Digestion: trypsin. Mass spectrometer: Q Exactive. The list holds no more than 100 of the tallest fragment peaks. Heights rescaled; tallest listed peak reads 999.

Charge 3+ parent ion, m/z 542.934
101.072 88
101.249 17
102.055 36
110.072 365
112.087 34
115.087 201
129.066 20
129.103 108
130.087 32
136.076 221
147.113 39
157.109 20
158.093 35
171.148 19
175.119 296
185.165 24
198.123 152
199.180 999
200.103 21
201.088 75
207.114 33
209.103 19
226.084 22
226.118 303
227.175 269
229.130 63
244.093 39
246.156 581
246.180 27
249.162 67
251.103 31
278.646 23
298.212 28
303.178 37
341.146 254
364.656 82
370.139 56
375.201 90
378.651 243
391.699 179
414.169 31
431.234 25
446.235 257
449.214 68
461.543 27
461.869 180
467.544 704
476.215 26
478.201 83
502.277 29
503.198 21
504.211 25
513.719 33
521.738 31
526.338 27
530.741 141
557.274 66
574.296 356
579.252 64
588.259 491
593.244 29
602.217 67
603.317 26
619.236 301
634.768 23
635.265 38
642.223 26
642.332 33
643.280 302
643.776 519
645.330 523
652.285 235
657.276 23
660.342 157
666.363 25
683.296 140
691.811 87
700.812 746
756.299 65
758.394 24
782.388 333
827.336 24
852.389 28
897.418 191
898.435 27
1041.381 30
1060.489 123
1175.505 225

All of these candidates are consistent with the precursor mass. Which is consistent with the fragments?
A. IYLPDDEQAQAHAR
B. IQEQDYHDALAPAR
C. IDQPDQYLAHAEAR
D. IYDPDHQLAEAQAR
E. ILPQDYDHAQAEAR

E, which is ILPQDYDHAQAEAR.

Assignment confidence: almost certain
Ion assignments: 101.07 -> immonium Q, 102.06 -> immonium E, 110.07 -> immonium H, 112.09 -> immonium R-17, 136.08 -> immonium Y, 157.11 -> y1-18, 158.09 -> y1-17, 175.12 -> y1, 198.12 -> int(PQ-28), 199.18 -> a2, 200.10 -> int(AQ), 201.09 -> int(AE), 209.10 -> int(HA), 226.12 -> int(PQ), 227.18 -> b2, 229.13 -> y2-17, 244.09 -> int(QD), 246.16 -> y2, 278.65 -> y5-18^2, 341.15 -> int(PQD), 375.20 -> y3, 391.70 -> y7^2, 446.24 -> y4, 449.21 -> y8^2, 467.54 -> y12^3, 504.21 -> int(PQDY), 521.74 -> y9-18^2, 530.74 -> y9^2, 557.27 -> y5-17, 574.30 -> y5, 579.25 -> y10-18^2, 588.26 -> y10^2, 619.24 -> int(PQDYD), 643.28 -> y11-18^2, 643.78 -> y11-17^2, 645.33 -> y6, 652.29 -> y11^2, 691.81 -> y12-18^2, 700.81 -> y12^2, 756.30 -> int(PQDYDH), 782.39 -> y7, 897.42 -> y8, 1060.49 -> y9, 1175.51 -> y10